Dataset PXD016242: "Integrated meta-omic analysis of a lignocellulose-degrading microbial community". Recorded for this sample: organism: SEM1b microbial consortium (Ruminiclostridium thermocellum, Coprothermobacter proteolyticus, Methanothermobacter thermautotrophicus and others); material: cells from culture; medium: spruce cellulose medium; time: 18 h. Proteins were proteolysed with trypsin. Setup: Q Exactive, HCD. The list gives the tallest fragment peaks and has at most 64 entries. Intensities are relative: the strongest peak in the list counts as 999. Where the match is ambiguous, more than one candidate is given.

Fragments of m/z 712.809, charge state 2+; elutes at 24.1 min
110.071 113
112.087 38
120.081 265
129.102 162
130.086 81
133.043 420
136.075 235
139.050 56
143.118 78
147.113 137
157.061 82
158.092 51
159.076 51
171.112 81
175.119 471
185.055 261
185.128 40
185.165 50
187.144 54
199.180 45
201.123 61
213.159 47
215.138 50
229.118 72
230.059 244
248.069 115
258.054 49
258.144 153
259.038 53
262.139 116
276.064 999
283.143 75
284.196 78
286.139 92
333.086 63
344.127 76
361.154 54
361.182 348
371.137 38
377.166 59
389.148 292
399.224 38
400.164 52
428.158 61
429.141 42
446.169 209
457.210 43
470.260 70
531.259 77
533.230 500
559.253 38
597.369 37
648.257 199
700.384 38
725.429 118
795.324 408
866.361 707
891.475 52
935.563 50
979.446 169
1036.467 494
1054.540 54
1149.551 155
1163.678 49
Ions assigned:
m/z 175.119: y1 +R
m/z 361.182: y3 +AD
m/z 533.230: y5 +GD
m/z 648.257: y6 +D
m/z 795.324: y7 +F
m/z 866.361: y8 +A
m/z 979.446: y9 +L
m/z 1036.467: y10 +G
m/z 1149.551: y11 +L
m/z 276.064: b2 +C(cam)D
m/z 389.148: b3 +L
m/z 446.169: b4 +G
m/z 559.253: b5 +L
m/z 158.092: y1-NH3
m/z 258.054: b2-H2O
m/z 371.137: b3-H2O
m/z 428.158: b4-H2O
m/z 133.043: a1
m/z 248.069: a2
m/z 361.154: a3
m/z 531.259: a5
m/z 143.118: int(LG-CO)
m/z 171.112: int(LG)
m/z 185.128: int(LA)
m/z 201.123: int(DL-CO)
m/z 229.118: int(DL)
m/z 284.196: int(LGL)
m/z 286.139: int(DLG)
m/z 399.224: int(DLGL)
m/z 112.087: imm(R-NH3)
m/z 120.081: imm(F)
Rank 1: C(cam)DLGLAFDGDADR
Chance of being right: 0.99
Other candidates: none
Modified residues: carbamidomethylation on C1
Chemical formula: C58H89N17O23S
Calculated mass: 1423.6038 Da
Share of listed intensity explained: 70%
Bonds covered: 9 of 12
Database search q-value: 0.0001
Order not shown by the fragments: C1-D2, G9-D10, A11-D12